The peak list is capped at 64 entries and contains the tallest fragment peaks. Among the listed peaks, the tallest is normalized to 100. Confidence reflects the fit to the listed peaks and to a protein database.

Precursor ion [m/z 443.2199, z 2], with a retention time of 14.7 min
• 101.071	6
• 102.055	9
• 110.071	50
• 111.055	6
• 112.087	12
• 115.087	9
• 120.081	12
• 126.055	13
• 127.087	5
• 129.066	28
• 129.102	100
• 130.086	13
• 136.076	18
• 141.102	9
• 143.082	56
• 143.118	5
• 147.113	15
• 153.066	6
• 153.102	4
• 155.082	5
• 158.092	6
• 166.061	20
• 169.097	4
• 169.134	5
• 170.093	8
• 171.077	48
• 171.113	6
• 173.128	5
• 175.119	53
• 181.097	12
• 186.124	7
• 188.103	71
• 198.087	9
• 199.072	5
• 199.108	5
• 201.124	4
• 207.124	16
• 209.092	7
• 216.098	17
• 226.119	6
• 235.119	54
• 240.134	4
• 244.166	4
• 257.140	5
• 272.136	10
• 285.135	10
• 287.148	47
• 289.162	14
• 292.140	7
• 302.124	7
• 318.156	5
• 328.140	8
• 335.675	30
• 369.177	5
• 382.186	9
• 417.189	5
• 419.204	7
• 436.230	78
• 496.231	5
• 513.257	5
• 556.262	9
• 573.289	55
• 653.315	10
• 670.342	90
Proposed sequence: NTPHFNR
Probability correct: 99%
PTMs: none
Formula: C38H56N14O11
Theoretical neutral mass: 884.4253 Da
Mass error: -0.1 ppm
Matched intensity: 60%
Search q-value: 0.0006
Protein match: Ribosomal RNA processing protein 1 homolog B (RRP1B, Q14684)
Position in protein: 315-321
Taxon: Homo sapiens
Residues the ladder does not order: N1-T2
Peak annotations:
y5 670.342
y3 436.230
a2 188.103
y4 573.289
internal PH 235.119
y1 175.119
imm(H) 110.071
y4++ 287.148
y5++ 335.675
b2 216.098
internal PH-CO 207.124
y2 289.162
imm(F) 120.081
internal TP-H2O 181.097
imm(R-NH3) 112.087
internal HF 285.135
y2-NH3 272.136
y5-NH3 653.315
y4-NH3 556.262
internal PHF 382.186
b2-H2O 198.087
y3-NH3 419.204
y1-NH3 158.092
internal TP-CO 171.113
internal PHFN 496.231
b2-NH3 199.072
internal HF-CO 257.140
internal TP 199.108

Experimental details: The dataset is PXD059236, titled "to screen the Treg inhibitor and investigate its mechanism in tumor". In terms of species, the sample is from Homo sapiens. The sample: strain: HEK293T expressing RUNX1-Clu-Myc; genotype: overexpression of RUNX1-Clu-Myc; treatment: MG132 then Lanatoside C; dose: MG132 5 µM; time: MG132 1 h, then Lanatoside C 6 h. Protease: trypsin. The instrument was Orbitrap Fusion Lumos, and the fragmentation method was HCD.